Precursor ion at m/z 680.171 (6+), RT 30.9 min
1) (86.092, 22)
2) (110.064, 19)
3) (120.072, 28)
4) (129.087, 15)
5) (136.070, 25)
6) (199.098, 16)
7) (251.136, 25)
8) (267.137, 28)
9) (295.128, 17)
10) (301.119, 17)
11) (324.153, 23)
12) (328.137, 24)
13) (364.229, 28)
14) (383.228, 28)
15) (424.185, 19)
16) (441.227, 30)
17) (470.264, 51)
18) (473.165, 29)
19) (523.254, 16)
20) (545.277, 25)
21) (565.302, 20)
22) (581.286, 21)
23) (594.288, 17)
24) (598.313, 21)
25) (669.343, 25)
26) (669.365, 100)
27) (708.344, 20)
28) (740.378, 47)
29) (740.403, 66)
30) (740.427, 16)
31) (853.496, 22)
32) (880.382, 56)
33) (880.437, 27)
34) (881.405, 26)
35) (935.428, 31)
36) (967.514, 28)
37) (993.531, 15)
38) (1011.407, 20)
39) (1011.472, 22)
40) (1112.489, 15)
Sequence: FFLHYGDMTDSSNLIHLIATTKPTEIYNLAAQSHVK, probability 0.90
Molecular formula: C185H283N47O55S
Calculated monoisotopic mass: 4075.0513 Da
Bond coverage: 9 of 35
Observed mass: 4074.982 Da
Order not fixed by the main ion series: F1-H4, G6-D7, M8-T9, D10-Y27, A31-Q32, S33-K36
Fragment annotation: 364.23: internal LIH | 441.23: internal PTEI | 470.26: y4 | 545.28: b4 | 669.37: y6 | 708.34: b5 | 740.40: y7 | 853.50: y8 | 880.38: b7 | 967.51: y9 | 1112.49: b9

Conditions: Sample details: organism: Helicobacter pylori. Enzyme used for proteolysis: trypsin.